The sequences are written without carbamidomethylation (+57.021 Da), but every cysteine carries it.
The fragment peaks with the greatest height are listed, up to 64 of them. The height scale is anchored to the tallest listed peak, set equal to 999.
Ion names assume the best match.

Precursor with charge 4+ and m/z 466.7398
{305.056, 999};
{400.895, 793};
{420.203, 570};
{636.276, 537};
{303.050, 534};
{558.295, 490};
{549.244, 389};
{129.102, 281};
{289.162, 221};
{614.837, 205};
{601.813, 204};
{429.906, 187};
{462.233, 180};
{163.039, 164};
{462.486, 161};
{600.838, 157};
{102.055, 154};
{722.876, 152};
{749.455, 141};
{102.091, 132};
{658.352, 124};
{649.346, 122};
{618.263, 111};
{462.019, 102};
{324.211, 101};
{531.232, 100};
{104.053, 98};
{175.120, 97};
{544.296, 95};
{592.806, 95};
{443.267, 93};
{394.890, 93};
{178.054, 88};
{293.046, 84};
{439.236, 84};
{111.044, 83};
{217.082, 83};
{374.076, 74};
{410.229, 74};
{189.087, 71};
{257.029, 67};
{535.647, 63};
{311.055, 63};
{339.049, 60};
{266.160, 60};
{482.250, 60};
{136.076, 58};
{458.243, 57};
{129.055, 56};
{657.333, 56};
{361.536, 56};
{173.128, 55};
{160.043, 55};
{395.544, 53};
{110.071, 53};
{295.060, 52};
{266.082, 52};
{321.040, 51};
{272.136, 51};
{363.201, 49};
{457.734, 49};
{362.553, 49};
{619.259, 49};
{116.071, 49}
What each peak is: 420.203 (y3+), 636.276 (y5+), 558.295 (b9++), 549.244 (y4+), 289.162 (y2+), 614.837 (b10++), 462.233 (precursor-H2O++++), 462.486 (precursor-NH3++++), 102.055 (immonium E), 722.876 (b12++), 658.352 (b11++), 649.346 (b11-H2O++), 618.263 (y5-H2O+), 531.232 (y4-H2O+), 104.053 (immonium M), 175.120 (y1+), 439.236 (b11+++), 410.229 (b10+++), 482.250 (b12+++), 272.136 (y2-NH3+), 619.259 (y5-NH3+)
Possible peptides: {"DDLRRTKTEISEMNR": 0.90}
Precursor mass error: +1.7 ppm
Intensity explained: 41%
Backbone bonds with an ion: 6 of 14

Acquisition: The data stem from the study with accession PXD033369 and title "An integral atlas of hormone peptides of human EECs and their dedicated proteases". The sample is from Homo sapiens. The peptides were measured without protease digestion. Data were collected on Orbitrap Exploris 480.